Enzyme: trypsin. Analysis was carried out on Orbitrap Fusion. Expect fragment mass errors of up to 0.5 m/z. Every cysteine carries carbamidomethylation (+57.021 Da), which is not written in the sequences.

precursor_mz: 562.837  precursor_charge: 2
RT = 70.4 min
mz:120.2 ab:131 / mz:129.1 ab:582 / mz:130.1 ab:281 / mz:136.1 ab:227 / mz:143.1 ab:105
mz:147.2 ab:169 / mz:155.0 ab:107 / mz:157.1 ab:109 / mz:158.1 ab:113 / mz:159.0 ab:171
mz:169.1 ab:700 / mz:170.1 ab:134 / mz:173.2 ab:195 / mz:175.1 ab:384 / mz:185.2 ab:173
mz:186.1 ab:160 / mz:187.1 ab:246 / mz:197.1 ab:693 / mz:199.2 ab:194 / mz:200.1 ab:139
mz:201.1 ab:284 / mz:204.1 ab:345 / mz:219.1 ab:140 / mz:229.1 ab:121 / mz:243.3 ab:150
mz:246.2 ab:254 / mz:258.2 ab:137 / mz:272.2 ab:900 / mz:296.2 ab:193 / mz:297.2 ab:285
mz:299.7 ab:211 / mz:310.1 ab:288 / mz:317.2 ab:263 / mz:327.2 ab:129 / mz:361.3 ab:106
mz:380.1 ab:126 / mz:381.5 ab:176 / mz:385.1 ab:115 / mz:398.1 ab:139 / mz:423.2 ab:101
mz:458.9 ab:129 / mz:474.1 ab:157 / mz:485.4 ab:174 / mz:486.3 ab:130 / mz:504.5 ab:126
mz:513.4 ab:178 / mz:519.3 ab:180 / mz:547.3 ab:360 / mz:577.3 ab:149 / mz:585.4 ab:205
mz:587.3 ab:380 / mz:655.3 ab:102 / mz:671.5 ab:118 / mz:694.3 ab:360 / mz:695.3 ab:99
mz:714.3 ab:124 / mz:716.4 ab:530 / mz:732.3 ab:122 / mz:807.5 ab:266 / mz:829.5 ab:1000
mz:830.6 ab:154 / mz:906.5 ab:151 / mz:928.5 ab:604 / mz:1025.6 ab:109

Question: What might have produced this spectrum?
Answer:
1. VPVLEIVEAR, 99%

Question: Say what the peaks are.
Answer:
- 175.1: y1 +R
- 246.2: y2 +A
- 474.1: y4 +VE
- 587.3: y5 +I
- 716.4: y6 +E
- 829.5: y7 +L
- 928.5: y8 +V
- 1025.6: y9 +P
- 513.4: y9 2+
- 197.1: b2 +VP
- 296.2: b3 +V
- 157.1: y1-H2O
- 158.1: y1-NH3
- 229.1: y2-NH3
- 169.1: a2
- 830.6: y7 M+1

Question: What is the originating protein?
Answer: DUF8129 domain-containing protein (MSMEI_5197, I7GDX8), residues 46 to 55 (other genes whose proteins hold it: 1).

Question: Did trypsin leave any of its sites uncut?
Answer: None present.

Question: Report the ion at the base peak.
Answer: m/z 829.5 = y7; the last 7 residues (LEIVEAR), charge 1+.